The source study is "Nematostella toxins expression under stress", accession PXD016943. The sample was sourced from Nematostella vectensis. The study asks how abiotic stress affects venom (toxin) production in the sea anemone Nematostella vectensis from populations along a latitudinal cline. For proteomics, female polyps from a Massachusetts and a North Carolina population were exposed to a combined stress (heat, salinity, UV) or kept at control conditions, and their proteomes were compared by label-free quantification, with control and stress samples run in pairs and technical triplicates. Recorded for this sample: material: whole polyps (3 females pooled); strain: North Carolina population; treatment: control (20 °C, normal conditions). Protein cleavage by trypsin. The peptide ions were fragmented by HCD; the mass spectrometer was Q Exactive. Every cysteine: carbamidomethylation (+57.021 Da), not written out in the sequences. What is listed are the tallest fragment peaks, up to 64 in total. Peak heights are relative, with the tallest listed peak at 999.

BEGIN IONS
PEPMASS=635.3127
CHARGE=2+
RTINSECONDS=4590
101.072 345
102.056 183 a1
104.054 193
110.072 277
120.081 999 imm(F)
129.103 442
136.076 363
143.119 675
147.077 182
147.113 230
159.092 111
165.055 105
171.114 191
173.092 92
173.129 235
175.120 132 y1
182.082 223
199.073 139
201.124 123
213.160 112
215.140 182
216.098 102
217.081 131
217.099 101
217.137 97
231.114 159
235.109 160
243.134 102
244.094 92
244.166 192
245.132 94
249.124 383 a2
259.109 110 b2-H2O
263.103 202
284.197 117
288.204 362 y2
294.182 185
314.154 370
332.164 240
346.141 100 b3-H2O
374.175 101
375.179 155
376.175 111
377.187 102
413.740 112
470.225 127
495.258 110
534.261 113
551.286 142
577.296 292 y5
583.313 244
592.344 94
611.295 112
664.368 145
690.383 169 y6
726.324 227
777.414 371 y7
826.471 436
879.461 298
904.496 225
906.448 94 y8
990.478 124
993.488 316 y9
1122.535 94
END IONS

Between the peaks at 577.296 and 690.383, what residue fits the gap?
Gap of 113.087 observed, consistent with residue mass 113.084 for leucine or isoleucine (L/I).

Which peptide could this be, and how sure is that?
EFSESLSSDIR 90%

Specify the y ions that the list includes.
y1, y2, y5, y6, y7, y8 and y9.